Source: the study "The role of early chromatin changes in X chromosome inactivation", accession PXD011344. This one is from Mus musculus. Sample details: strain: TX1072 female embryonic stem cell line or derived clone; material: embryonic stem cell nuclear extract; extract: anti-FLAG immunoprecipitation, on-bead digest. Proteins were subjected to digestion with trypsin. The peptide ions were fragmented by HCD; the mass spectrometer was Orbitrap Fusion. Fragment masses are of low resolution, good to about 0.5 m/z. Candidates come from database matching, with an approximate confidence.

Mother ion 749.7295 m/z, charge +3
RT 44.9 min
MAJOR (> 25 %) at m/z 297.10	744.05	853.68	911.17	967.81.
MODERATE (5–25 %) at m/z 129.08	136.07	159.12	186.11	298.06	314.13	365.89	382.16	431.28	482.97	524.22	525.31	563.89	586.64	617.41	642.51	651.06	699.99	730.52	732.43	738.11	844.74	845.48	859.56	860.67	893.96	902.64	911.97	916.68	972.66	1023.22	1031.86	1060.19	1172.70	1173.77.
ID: QGQIDNQYQSLLELGEKRK (confident, 99%)
Monoisotopic mass: 2246.1655 Da | Matched intensity: 79% | Bonds covered: 13 of 18 | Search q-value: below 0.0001 | From protein: Isoform 2 of Spectrin alpha chain, non-erythrocytic 1 (Sptan1, P16546-2) | Location: 1046-1064 | Order not fixed by the main ion series: N6-Q7, S10-L11, G15-E16, K17-K19
Fragment ions: 129.08 y1-H2O+; 136.07 Y immonium; 186.11 b2+; 297.10 b3-NH3+; 314.13 b3+; 365.89 y6++; 431.28 y3+; 524.22 b5-H2O+; 525.31 b5-NH3+; 617.41 y5+; 651.06 y11++; 730.52 y6+; 732.43 y12++; 744.05 prec-H2O+++; 844.74 b15++ or y14-H2O++; 853.68 y14++; 859.56 y7+; 860.67 y7+ isotope; 911.17 y15++; 967.81 y16++; 972.66 y8+; 1031.86 y17++; 1060.19 y18++; 1172.70 y10+; 1173.77 y10+ isotope